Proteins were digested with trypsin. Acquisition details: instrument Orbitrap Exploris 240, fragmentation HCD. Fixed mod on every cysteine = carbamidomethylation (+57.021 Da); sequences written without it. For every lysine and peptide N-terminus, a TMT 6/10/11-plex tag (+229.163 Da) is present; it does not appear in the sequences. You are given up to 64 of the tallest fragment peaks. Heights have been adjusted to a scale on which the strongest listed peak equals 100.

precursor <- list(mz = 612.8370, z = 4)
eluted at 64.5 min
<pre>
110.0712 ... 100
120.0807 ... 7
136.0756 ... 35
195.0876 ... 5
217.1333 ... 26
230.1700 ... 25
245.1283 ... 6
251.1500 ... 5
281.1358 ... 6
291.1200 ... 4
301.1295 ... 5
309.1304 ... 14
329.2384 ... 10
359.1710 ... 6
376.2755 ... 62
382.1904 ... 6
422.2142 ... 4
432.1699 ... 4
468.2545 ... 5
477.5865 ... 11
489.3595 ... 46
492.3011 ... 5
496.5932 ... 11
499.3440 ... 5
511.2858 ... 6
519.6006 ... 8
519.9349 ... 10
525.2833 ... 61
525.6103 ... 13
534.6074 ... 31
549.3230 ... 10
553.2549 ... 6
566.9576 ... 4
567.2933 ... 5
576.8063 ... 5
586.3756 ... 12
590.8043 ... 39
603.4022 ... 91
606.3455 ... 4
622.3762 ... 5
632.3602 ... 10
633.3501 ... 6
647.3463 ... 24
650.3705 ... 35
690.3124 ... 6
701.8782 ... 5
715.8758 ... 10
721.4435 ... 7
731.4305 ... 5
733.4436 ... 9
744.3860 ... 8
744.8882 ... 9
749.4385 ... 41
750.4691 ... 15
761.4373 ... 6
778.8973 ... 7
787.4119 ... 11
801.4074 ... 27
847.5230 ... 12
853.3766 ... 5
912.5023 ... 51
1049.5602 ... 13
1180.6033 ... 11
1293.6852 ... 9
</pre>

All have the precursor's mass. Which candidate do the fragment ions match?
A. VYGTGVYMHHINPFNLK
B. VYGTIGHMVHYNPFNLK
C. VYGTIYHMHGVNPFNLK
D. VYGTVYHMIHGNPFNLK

Select D (VYGTVYHMIHGNPFNLK). Matched fragment ions of the b and y series: 14 for A, 14 for B, 14 for C and 24 for D.

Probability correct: 99%
Explained peaks: {"y1": 376.28, "y2": 489.36, "y3": 603.40, "y4": 750.47, "y5": 847.52, "b1": 329.24, "b2": 492.30, "b3": 549.32, "b4": 650.37, "b5": 749.44, "b6": 912.50, "b7": 1049.56, "b7(2+)": 525.28, "b8": 1180.60, "b8(2+)": 590.80, "b9": 1293.69, "b9(2+)": 647.35, "b10(2+)": 715.88, "b10(3+)": 477.59, "b11(2+)": 744.39, "b11(3+)": 496.59, "b12(2+)": 801.41, "b12(3+)": 534.61, "b13(3+)": 566.96, "y3-NH3": 586.38, "y4-NH3": 733.44, "b4-H2O": 632.36, "b5-H2O": 731.43, "a4": 622.38, "a5": 721.44, "int HG": 195.09, "int PF-CO": 217.13, "int PF": 245.13, "int IH": 251.15, "int YH": 301.13, "int HGN": 309.13, "int NPF": 359.17, "int HMI": 382.19, "int IHGN": 422.21, "int YHM": 432.17, "H immonium": 110.07, "F immonium": 120.08, "Y immonium": 136.08, "whole tag": 230.17, "b13(3+)+i": 567.29, "b11(2+)+i": 744.89}